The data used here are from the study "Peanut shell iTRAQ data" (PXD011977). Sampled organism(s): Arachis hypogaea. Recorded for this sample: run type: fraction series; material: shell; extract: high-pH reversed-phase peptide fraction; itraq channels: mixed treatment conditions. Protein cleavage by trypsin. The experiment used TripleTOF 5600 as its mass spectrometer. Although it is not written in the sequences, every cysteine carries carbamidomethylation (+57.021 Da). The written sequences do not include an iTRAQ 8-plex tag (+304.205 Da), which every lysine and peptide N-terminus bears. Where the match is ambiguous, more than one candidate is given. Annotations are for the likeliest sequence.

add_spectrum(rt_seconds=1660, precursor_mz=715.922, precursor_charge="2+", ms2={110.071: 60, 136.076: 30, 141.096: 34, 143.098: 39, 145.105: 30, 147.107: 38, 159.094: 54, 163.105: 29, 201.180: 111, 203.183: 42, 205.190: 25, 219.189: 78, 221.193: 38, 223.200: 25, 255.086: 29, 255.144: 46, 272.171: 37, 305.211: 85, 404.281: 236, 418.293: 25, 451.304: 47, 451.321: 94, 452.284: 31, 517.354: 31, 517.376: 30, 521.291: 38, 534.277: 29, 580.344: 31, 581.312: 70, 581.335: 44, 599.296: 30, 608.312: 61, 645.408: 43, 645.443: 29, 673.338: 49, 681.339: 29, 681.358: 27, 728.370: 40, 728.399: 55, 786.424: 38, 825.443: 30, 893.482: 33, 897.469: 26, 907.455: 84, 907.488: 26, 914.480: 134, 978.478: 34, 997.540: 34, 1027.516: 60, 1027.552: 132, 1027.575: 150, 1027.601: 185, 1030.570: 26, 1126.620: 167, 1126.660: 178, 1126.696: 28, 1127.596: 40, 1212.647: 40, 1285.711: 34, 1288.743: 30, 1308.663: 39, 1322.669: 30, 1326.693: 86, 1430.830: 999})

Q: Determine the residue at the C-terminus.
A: It is arginine (R).

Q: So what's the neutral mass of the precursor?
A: Computed: 1429.829 Da. Method: (m/z − 1.00728) × 2.

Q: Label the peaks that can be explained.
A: [(272.171, "y2 +PR"), (673.338, "y5 +SWQ"), (786.424, "y6 +L"), (914.480, "y7 +Q"), (1027.575, "y8 +I"), (404.281, "b1 +V"), (255.144, "y2-NH3"), (1430.830, "precursor"), (159.094, "immonium W"), (305.211, "whole tag")]

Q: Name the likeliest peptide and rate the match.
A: {"VIQLSWQPR": "99%"}

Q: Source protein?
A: procollagen-proline 4-dioxygenase (Ahy_A10g047760, A0A445B3F9), residues 58 to 66; number of other genes with the same peptide: 1.